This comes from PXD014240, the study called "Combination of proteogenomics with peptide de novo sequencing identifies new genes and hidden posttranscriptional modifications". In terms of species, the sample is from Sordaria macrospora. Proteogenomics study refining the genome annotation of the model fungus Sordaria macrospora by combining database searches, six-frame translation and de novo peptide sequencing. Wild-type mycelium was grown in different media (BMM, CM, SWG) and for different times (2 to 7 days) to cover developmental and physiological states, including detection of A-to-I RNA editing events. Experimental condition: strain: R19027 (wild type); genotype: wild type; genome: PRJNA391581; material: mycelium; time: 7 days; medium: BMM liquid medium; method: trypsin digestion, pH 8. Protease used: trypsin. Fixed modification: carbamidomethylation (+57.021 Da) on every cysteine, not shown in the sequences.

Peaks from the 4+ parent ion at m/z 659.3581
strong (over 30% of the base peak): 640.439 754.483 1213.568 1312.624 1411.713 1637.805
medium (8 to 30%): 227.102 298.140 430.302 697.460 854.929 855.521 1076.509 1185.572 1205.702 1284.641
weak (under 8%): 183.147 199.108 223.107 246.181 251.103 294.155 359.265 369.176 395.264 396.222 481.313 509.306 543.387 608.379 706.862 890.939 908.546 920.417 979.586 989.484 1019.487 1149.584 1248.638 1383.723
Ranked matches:
  YSGASHGFIVGHVVPEAATGGPIALVK | 99%
PTMs: none
Mass error: +2.5 ppm
Intensity explained: 84%
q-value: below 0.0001
Protein: dihydroxy-acid dehydratase (SMACR_02039, A0A8S8ZSF6)
Position in protein: 528-554
Species: Sordaria macrospora
Precursor neutral mass: 2633.403 Da
Peak identities: b14 at 1411.71 | y8 at 754.48 | b12 at 1213.57 | b16 at 1637.81 | y6 at 640.44 | int(PEA) at 298.14 | y13-H2O at 1205.70 | y7 at 697.46 | y9 at 855.52 | int(PE) at 227.10 | a12 at 1185.57 | b11 at 1076.51 | y4 at 430.30 | b17(2+) at 854.93 | a2 at 223.11 | int(PEAA) at 369.18 | y2 at 246.18 | y3 at 359.27 | b10 at 1019.49 | b9 at 920.42 | int(PE-CO) at 199.11 | a14 at 1383.72 | y11-H2O at 979.59 | b2 at 251.10 | y10-H2O at 908.55 | y5 at 543.39 | int(PIAL) at 395.26 | int(VGH) at 294.16